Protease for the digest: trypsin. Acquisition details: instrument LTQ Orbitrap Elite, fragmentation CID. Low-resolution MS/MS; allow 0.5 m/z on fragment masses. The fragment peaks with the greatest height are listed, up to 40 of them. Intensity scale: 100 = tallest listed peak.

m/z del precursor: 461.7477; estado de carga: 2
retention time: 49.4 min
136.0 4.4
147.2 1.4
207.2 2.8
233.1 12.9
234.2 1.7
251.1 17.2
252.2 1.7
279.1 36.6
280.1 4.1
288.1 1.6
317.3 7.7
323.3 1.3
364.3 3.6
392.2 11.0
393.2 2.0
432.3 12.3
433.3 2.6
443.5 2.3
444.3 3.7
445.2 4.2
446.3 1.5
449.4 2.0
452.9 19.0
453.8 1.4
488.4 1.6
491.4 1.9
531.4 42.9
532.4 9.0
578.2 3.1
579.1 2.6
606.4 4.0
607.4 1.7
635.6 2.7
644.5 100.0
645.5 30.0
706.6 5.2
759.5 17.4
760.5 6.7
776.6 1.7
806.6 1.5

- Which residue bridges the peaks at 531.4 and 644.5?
  A gap of 113.1 fits leucine or isoleucine (L/I), residue mass 113.1.

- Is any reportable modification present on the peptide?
  No.

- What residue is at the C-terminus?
  Lysine (K)

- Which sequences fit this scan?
  YDIVDGIK (99%)

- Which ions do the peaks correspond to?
  y1 147.2, y3 317.3, y4 432.3, y5 531.4, y6 644.5, y7 759.5, b2 279.1, b3 392.2, b5 606.4, a2 251.1, a3 364.3, precursor-H2O(2+) 452.9, b3 isotope 393.2, y4 isotope 433.3, y5 isotope 532.4, b5 isotope 607.4, y6 isotope 645.5, y7 isotope 760.5

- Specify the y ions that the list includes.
  y1, y3, y4, y5, y6 and y7.

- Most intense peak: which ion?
  At m/z 644.5: y6, corresponding to the last 6 residues (IVDGIK), charge 1+.

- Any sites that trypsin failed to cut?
  None were missed.